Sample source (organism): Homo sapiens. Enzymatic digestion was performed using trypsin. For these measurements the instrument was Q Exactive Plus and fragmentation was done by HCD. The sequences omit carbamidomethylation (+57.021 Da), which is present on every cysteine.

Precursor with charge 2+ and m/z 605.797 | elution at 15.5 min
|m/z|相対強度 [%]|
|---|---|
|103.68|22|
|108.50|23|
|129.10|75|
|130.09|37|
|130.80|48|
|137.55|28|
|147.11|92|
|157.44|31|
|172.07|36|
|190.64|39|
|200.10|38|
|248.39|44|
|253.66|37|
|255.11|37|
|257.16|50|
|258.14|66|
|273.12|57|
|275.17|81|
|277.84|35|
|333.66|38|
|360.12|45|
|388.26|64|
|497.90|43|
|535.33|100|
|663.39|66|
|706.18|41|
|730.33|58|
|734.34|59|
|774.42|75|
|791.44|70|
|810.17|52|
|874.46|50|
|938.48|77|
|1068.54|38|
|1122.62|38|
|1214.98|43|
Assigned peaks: y1 at 147.11, y2 at 275.17, y3 at 388.26, y4 at 535.33, y5 at 663.39, y6 at 791.44, y7 at 938.48, b2 at 172.07, b3 at 273.12, y1-H2O at 129.10, y1-NH3 at 130.09, y2-H2O at 257.16, y2-NH3 at 258.14, y6-NH3 at 774.42, b3-H2O at 255.11
Peptide matches: {"GNTM(ox)QQFLQK": "99%"}
Modified residues: oxidation on M4
Formula: C51H83N15O17S
Bonds covered: 8 of 9
Neutral mass: 1209.579 Da